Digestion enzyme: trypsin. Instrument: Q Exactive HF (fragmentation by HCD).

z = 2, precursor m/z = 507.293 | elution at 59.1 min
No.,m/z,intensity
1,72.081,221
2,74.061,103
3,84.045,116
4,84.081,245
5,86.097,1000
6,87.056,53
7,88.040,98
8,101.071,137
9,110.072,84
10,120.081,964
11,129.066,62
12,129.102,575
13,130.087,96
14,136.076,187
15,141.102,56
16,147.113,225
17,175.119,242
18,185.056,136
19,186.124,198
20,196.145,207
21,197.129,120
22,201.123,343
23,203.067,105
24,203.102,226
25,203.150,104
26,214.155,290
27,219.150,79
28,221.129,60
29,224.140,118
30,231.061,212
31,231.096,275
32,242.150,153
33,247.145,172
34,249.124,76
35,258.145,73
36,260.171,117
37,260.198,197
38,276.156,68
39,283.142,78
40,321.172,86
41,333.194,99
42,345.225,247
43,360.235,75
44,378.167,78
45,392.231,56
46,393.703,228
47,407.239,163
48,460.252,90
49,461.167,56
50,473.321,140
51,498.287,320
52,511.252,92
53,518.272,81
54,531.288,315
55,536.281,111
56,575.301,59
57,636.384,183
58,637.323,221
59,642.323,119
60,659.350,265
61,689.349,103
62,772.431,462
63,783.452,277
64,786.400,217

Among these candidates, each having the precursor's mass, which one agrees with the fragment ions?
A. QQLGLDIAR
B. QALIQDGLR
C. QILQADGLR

The answer is QILQADGLR, option C. For the b and y ions, the match counts are 1 for A, 3 for B and 7 for C.

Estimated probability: 0.99
Marked peaks: Imm-Q-NH3 at 84.045 | Imm-L/I at 86.097 | Imm-D at 88.040 | a1 at 101.071 | y1 at 175.119 | a2 at 214.155 | b2-H2O at 224.140 | b2 at 242.150 | y6-H2O++ at 321.172 | y3 at 345.225 | y4 at 460.252 | p-H2O++ at 498.287 | y5 at 531.288 | y6-NH3 at 642.323 | y6 at 659.350 | y7 at 772.431